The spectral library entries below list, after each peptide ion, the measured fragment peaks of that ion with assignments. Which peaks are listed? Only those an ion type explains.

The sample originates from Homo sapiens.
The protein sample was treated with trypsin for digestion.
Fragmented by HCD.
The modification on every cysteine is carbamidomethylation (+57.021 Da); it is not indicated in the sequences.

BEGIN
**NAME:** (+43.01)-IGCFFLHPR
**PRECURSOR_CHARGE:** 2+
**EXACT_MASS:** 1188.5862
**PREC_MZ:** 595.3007
m/z (Th)   Rel. Int.  assignment
================================
86.097     728        L/I immonium
110.071    129        H immonium
120.081    178        F immonium
129.102    990        a1
133.043    204        C(cam) immonium
157.097    459        b1
175.119    176        y1
190.065    48         internal GC-CO
214.118    131        b2
218.059    147        internal GC
272.171    1000       y2
295.146    35         internal FF
374.149    135        b3
408.728    133        y6++
409.231    743        y3
488.744    207        y7++
517.256    418        y8++
521.216    118        b4
522.313    517        y4
586.789    40         precursor-NH3++
668.285    87         b5
669.384    682        y5
816.451    681        y6
976.477    111        y7
1033.501   789        y8
END
Estimated probability: 99%